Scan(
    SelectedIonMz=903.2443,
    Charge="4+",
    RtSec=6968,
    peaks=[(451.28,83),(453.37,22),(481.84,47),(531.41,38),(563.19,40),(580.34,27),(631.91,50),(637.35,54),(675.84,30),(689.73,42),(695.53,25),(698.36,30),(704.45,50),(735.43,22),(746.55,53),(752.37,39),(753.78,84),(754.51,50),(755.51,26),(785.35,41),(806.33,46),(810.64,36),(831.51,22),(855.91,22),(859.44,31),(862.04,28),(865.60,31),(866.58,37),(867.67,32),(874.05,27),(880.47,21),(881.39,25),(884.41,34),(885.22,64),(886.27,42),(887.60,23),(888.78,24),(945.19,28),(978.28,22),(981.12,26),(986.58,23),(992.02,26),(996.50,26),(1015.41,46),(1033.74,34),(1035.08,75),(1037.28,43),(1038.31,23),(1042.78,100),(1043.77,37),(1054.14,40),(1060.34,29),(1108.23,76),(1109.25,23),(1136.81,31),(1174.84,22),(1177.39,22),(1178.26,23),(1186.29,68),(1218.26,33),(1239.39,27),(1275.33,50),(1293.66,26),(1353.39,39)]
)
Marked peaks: y1 at 451.28; b6(2+) at 453.37; y2 at 580.34; y3 at 637.35; y10(2+) at 698.36; b4 at 735.43; b5 at 806.33; b14(2+) at 831.51; y13(2+) at 862.04; y5 at 881.39; b6-H2O at 887.60; y6 at 996.50; b18-H2O(2+) at 1042.78; y17(2+) at 1060.34; b19(2+) at 1108.23; b20(2+) at 1136.81; y19(2+) at 1174.84; b21-H2O(2+) at 1177.39; b21(2+) at 1186.29; y20(2+) at 1218.26; y8 at 1239.39; y21(2+) at 1275.33; y23(2+) at 1353.39
Proposed sequence: (+304.21)-MVVTAVGVNSQTGIILTLLGVNEDDEGEK(+304.21), probability 99%
PTMs: a TMTpro tag on the N-terminus and a TMTpro tag on K29
Formula: C144[13C]14H267N35[15N]4O53S
Calculated monoisotopic mass: 3608.9468 Da
Error: +0.4 ppm
Matched intensity: 37%
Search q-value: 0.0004
From protein: Plasma membrane calcium-transporting ATPase 4 (ATP2B4, P23634)
Protein's organism: Homo sapiens
Residues whose order the peaks leave open: M1-T4, G7-V8, Q11-T12, G13-I14, T17-L19, N22-E23, D25-E26

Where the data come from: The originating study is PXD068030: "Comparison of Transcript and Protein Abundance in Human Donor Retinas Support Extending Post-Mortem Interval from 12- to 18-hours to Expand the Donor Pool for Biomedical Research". Organism(s): Homo sapiens. Conditions of this sample: material: retina (macular punch inferior to fovea); mixed in multiplex: post-mortem interval 12 h and 18 h, 7 donors; fraction: high pH fraction 34% acetonitrile. enzyme=trypsin. The fragmentation method was CID, and the measurements were made on Orbitrap Eclipse. Fragments were measured at unit resolution, so match them within 0.5 m/z.